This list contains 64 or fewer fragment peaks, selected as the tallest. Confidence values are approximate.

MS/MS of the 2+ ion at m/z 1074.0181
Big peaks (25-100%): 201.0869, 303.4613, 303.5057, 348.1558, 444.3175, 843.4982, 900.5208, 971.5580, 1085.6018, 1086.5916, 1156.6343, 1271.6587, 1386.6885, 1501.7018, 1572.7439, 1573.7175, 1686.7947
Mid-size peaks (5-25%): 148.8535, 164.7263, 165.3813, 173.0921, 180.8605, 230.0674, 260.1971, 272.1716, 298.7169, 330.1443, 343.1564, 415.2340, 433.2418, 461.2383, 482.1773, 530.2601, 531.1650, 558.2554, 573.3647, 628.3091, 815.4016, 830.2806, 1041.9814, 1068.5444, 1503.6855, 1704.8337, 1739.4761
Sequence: EAFLNADDDANAGGNVEALIK (firm, 99%)
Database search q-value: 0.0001
Neutral mass: 2146.022 Da
Order not fixed by the main ion series: E1-A2, G14-V16, A18-L19, I20-K21
Peak labels:
| m/z | ion |
|---|---|
| 260.1971 | y2 |
| 444.3175 | y4 |
| 573.3647 | y5 |
| 843.4982 | y8 |
| 900.5208 | y9 |
| 971.5580 | y10 |
| 1085.6018 | y11 |
| 1156.6343 | y12 |
| 1271.6587 | y13 |
| 1386.6885 | y14 |
| 1501.7018 | y15 |
| 1572.7439 | y16 |
| 1686.7947 | y17 |
| 201.0869 | b2 |
| 348.1558 | b3 |
| 461.2383 | b4 |
| 330.1443 | b3-H2O |
| 558.2554 | b5-NH3 |
| 628.3091 | b6-H2O |
| 173.0921 | a2 |
| 433.2418 | a4 |

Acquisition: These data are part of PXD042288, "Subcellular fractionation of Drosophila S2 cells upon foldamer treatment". Sample: Drosophila melanogaster. The sample: material: cultured cells; medium: Schneider's Drosophila medium; time: 48 h. Proteolysis: trypsin. Instrument used: Q Exactive HF. Fragmentation used: HCD.